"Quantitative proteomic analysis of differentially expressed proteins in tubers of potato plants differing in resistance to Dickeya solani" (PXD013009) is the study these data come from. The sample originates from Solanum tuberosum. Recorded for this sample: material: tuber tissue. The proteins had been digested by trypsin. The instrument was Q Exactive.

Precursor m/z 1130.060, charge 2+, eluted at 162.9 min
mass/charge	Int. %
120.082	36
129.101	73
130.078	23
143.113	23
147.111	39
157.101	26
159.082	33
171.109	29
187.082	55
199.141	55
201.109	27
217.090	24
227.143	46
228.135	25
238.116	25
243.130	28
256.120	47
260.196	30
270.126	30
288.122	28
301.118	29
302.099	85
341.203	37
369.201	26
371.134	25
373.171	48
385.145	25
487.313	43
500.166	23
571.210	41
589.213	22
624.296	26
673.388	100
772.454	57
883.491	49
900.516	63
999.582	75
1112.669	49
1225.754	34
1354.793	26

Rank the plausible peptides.
1. ADDASEANMELLVQVGENLLK: confident

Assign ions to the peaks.
- 129.10: y1-H2O
- 147.11: y1
- 228.14: internal-VQ
- 260.20: y2
- 288.12: internal-ASE
- 302.10: b3
- 589.21: b6
- 673.39: y6
- 772.45: y7
- 883.49: y8-NH3
- 900.52: y8
- 999.58: y9
- 1112.67: y10
- 1225.75: y11
- 1354.79: y12